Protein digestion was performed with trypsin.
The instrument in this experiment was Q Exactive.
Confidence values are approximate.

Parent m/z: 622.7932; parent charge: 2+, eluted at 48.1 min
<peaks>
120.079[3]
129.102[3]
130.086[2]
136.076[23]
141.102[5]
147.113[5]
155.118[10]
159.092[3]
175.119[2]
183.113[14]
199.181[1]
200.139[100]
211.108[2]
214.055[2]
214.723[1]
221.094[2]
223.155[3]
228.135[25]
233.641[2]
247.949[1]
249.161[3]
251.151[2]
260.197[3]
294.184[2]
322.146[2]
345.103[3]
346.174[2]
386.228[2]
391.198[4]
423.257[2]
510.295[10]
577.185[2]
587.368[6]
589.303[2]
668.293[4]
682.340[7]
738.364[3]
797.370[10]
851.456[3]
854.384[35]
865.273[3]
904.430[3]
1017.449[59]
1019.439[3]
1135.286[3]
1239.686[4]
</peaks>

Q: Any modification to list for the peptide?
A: Yes, specifically deamidation on N5.

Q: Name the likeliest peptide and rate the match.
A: NIYGN(deam)GDSYLK
Chance of being right: 0.99

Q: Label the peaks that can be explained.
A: 200.139 [a2] | 1017.449 [y9] | 854.384 [y8] | 228.135 [b2] | 136.076 [Imm-Y] | 510.295 [y4] | 797.370 [y7] | 682.340 [y6] | 147.113 [y1] | 391.198 [b3] | 129.102 [y1-H2O] | 345.103 [internal-GN(deam)GD] | 260.197 [y2] | 130.086 [y1-NH3] | 423.257 [y3] | 221.094 [internal-YG] | 211.108 [b2-NH3]

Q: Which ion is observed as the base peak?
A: Peak m/z 200.139 -> a2: the first 2 residues (NI), charge 1+, minus CO.

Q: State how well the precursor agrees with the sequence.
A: The theoretical value, m/z 622.7933, yields a relative error of -0.2 ppm.

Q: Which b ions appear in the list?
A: b2 and b3.